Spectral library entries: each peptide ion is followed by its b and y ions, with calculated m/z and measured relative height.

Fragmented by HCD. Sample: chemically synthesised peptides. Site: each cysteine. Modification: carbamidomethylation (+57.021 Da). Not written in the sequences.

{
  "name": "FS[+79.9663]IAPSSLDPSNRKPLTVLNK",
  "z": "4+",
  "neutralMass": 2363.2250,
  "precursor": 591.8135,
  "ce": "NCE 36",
  "data": [[147.113, 230, "y1+"], [261.156, 230, "y2+"], [315.074, 70, "b2+"], [374.240, 180, "y3+"], [428.158, 20, "b3+"], [456.277, 190, "y12+++"], [473.308, 70, "y4+"], [499.195, 70, "b4+"], [574.356, 50, "y5+"], [591.870, 140, "y10++"], [622.686, 120, "y17+++"], [635.385, 90, "y11++"], [683.912, 999, "y12++"], [741.425, 140, "y13++"], [784.493, 80, "y7+"], [841.483, 140, "y15++"], [884.999, 240, "y16++"], [933.526, 130, "y17++"], [1366.817, 30, "y12+"]]
}

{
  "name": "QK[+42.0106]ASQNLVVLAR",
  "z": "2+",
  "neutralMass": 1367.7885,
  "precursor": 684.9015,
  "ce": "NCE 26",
  "data": [[175.119, 120, "y1+"], [246.156, 250, "y2+"], [299.171, 370, "b2+"], [359.240, 470, "y3+"], [370.208, 160, "b3+"], [456.785, 20, "y8++"], [457.241, 50, "b4+"], [458.309, 579, "y4+"], [500.301, 20, "y9++"], [535.819, 20, "y10++"], [557.377, 370, "y5+"], [585.299, 20, "b5+"], [620.872, 80, "y11++"], [670.461, 220, "y6+"], [784.504, 440, "y7+"], [911.495, 30, "b8+"], [912.562, 260, "y8+"], [999.595, 619, "y9+"], [1010.563, 40, "b9+"], [1070.632, 999, "y10+"], [1240.737, 30, "y11+"]]
}

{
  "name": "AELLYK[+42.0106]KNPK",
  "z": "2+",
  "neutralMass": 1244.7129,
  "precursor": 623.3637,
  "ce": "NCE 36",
  "data": [[147.113, 80, "y1+"], [201.087, 999, "b2+"], [244.166, 330, "y2+"], [314.171, 529, "b3+"], [328.708, 10, "y5++"], [358.208, 270, "y3+"], [410.240, 190, "y6++"], [427.255, 50, "b4+"], [466.782, 190, "y7++"], [486.303, 220, "y4+"], [523.324, 100, "y8++"], [587.845, 30, "y9++"], [590.318, 10, "b5+"], [656.409, 310, "y5+"], [760.424, 10, "b6+"], [819.472, 649, "y6+"], [932.556, 270, "y7+"], [1002.562, 30, "b8+"], [1045.641, 120, "y8+"]]
}

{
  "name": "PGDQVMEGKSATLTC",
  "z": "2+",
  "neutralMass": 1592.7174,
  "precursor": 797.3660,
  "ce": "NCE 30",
  "data": [[155.081, 82, "b2+"], [179.048, 794, "y1+"], [270.108, 370, "b3+"], [280.096, 999, "y2+"], [393.180, 82, "y3+"], [398.167, 506, "b4+"], [497.235, 561, "b5+"], [628.276, 233, "b6+"], [657.822, 82, "b13++"], [662.815, 110, "y12++"], [708.345, 123, "b14++"], [757.319, 274, "b7+"], [837.413, 192, "y8+"], [942.435, 82, "b9+"], [966.456, 150, "y9+"], [1029.467, 68, "b10+"], [1097.497, 342, "y10+"], [1100.504, 110, "b11+"], [1196.565, 110, "y11+"], [1201.552, 123, "b12+"], [1314.636, 178, "b13+"], [1324.624, 137, "y12+"], [1415.683, 82, "b14+"]]
}

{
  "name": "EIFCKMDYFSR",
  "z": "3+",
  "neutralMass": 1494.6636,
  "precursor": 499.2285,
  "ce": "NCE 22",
  "data": [[205.113, 30, "y3++"], [243.134, 60, "b2+"], [262.151, 90, "y2+"], [286.645, 60, "y4++"], [409.219, 250, "y3+"], [409.679, 20, "y6++"], [473.726, 230, "y7++"], [553.742, 509, "y8++"], [572.283, 170, "y4+"], [627.276, 999, "y9++"], [683.818, 20, "y10++"], [687.310, 150, "y5+"], [818.350, 40, "y6+"], [946.445, 20, "y7+"]]
}

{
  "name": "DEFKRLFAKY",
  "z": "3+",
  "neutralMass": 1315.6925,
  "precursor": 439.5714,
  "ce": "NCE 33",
  "data": [[182.081, 969, "y1+"], [245.077, 579, "b2+"], [264.644, 10, "y4++"], [310.176, 280, "y2+"], [338.674, 80, "b5++"], [381.213, 210, "y3+"], [399.237, 140, "y6++"], [463.285, 350, "y7++"], [468.751, 40, "b7++"], [504.269, 70, "b8++"], [536.819, 999, "y8++"], [568.317, 350, "b9++"], [601.340, 120, "y9++"], [641.366, 20, "y5+"], [676.341, 80, "b5+"], [789.425, 60, "b6+"], [797.467, 80, "y6+"], [925.562, 30, "y7+"], [936.494, 110, "b7+"], [1007.531, 220, "b8+"]]
}